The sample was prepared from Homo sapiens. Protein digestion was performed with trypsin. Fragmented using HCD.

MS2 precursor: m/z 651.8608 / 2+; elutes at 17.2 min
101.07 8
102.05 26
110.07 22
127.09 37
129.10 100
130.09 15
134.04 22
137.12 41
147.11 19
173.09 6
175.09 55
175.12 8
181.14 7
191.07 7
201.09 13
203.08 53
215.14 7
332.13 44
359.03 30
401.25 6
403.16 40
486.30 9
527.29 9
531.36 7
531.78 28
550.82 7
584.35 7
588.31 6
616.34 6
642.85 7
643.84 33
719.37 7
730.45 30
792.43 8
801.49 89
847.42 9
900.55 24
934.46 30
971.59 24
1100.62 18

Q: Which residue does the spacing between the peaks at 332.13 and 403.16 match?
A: A gap of 71.03 fits alanine (A), residue mass 71.04.

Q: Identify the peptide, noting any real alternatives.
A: AMEAVAAQGKAKK (prob. 0.99)

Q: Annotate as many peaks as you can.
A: Imm-Q at 101.07, Imm-E at 102.05, y1-H2O at 129.10, y1-NH3 at 130.09, y1 at 147.11, EA-CO internal at 173.09, a2 at 175.09, EA internal at 201.09, b2 at 203.08, b3 at 332.13, y8++ at 401.25, b4 at 403.16, y10++ at 486.30, y5 at 531.36, y11++ at 550.82, y12++ at 616.34, precursor-H2O++ at 642.85, y7 at 730.45, y8 at 801.49, y9 at 900.55, y10 at 971.59, y11 at 1100.62

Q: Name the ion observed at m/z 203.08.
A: At m/z 203.08 the ion is b2, which denotes the first 2 residues (AM), charge 1+.

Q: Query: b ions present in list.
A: b2, b3 and b4.

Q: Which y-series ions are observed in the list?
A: y1, y5, y7, y8, y9, y10, y11 and y12.

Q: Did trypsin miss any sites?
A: The enzyme failed to cut after K10 and K12, giving a count of 2.